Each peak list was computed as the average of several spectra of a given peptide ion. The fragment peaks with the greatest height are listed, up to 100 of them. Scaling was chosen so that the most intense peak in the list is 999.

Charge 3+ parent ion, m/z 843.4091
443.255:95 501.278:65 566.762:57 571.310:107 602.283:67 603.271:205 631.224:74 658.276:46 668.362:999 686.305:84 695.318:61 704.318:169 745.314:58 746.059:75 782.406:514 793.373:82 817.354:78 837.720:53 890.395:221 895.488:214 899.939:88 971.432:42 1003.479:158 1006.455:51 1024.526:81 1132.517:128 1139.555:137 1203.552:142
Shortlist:
1. LGDAM(+15.99)VTWIEAWDELNPAGPAAGK (confidence 99%)
Modifications: oxidation on M5; Chemical formula: C113H170N28O36S; Matched intensity: 80%; Backbone bonds with an ion: 13 of 23
Ion assignments: 668.362: y8 | 782.406: y9 | 890.395: b8 | 895.488: y10 | 603.271: b6 | 704.318: b7 | 1003.479: b9 | 1203.552: b11 | 1139.555: y12 | 1132.517: b10 | 571.310: y7 | 443.255: y5 | 686.305: b7-H2O | 1024.526: y11 | 837.720: precursor-NH3(3+)

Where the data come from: The sample was sourced from Zea mays. Spectra were acquired by CID fragmentation.